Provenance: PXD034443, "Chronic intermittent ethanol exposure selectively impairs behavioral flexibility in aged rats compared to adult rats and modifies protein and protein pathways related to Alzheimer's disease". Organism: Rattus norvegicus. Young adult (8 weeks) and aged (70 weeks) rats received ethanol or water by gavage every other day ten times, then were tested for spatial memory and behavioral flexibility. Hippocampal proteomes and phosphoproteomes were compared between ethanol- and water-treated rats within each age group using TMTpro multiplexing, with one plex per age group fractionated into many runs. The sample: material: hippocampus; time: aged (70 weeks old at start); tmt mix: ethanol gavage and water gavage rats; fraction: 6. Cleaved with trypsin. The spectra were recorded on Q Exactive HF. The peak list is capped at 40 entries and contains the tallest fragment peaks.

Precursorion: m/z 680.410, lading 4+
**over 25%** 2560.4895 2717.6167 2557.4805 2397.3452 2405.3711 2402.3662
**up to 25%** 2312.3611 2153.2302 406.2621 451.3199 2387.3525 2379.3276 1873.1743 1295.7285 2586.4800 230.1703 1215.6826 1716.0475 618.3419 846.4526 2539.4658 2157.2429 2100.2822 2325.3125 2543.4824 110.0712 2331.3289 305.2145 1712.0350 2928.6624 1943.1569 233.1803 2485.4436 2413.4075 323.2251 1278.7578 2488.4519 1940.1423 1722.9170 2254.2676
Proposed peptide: (+304.21)-TPDLDK(+304.21)WEEIK(+304.21)K(+304.21) - 90%
PTMs: a TMTpro tag on the N-terminus, a TMTpro tag on K6, a TMTpro tag on K11 and a TMTpro tag on K12
Formula: C100[13C]28H208N20[15N]8O34
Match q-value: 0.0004
Observed mass: 2717.611 Da
Order taken from the database: P2-D3, L4-D5, W7-E9, I10-K11
Peak identities:
* 305.21 = cleaved tag
* 406.26 = b1
* 451.32 = y1
* 618.34 = b3
* 846.45 = b5
* 1278.76 = b6
* 1722.92 = b9
* 1873.17 = y7